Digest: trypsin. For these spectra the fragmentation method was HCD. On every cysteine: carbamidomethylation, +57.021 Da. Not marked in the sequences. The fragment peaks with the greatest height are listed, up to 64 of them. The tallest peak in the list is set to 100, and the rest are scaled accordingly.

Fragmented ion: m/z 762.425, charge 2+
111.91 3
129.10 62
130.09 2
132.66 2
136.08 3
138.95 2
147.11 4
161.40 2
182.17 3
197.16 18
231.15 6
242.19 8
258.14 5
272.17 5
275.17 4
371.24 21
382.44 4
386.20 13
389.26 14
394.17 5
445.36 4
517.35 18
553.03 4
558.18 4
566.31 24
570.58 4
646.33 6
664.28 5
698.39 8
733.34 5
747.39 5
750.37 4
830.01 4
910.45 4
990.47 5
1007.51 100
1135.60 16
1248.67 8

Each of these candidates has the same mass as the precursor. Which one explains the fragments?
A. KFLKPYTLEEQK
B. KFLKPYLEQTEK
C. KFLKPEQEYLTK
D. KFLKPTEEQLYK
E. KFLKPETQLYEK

A

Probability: 99%
Matched peaks: 129.10 -> y1-18, 130.09 -> y1-17, 136.08 -> immonium Y, 147.11 -> y1, 242.19 -> internal LK, 258.14 -> y2-17, 275.17 -> y2, 371.24 -> b3-18, 386.20 -> y3-18, 389.26 -> b3, 517.35 -> b4, 646.33 -> y5, 733.34 -> internal PYTLEE, 747.39 -> y6, 910.45 -> y7, 990.47 -> y8-17, 1007.51 -> y8, 1135.60 -> y9, 1248.67 -> y10